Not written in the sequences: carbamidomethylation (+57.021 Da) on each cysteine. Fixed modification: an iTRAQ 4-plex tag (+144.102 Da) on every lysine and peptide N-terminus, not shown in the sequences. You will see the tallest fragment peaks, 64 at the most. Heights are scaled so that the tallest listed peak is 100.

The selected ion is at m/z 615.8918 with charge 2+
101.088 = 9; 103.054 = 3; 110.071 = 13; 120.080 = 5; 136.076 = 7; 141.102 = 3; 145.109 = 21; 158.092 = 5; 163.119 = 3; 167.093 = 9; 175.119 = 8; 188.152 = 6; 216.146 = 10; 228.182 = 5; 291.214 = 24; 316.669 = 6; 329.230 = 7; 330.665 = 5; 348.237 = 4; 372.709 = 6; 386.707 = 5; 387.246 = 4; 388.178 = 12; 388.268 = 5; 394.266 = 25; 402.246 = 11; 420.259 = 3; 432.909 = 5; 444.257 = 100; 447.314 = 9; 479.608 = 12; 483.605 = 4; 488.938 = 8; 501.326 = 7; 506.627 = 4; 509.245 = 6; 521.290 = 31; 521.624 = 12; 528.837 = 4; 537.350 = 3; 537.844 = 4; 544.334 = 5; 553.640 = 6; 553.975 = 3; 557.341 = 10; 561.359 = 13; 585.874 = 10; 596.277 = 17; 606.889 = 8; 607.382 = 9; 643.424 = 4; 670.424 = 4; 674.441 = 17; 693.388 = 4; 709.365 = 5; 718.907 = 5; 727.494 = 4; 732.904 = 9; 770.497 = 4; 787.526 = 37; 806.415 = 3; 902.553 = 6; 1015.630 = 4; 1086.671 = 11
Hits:
#1 ALDLINKR, very strong, 99%
Monoisotopic mass: 1229.7699 Da; Error: -0.7 ppm; Intensity explained: 50%; Source protein: Histidine-rich glycoprotein (HRG, P04196); Taxon: Homo sapiens; Precursor neutral mass: 1229.769 Da
Labelled peaks: 145.11 [intact tag]; 158.09 [y1-17]; 175.12 [y1]; 188.15 [a1]; 216.15 [b1]; 329.23 [b2]; 387.25 [int(NK)]; 394.27 [y5^2+]; 444.26 [b3]; 447.31 [y2]; 528.84 [b7^2+]; 544.33 [y3-17]; 557.34 [b4]; 561.36 [y3]; 606.89 [precursor-18^2+]; 607.38 [precursor-17^2+]; 670.42 [b5]; 674.44 [y4]; 770.50 [y5-17]; 787.53 [y5]; 902.55 [y6]; 1015.63 [y7]

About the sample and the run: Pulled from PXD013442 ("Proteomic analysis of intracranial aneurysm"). Origin (species): Homo sapiens. Enzymatic digestion was performed using trypsin. Peptides were fragmented with HCD and the spectra were recorded on LTQ Orbitrap.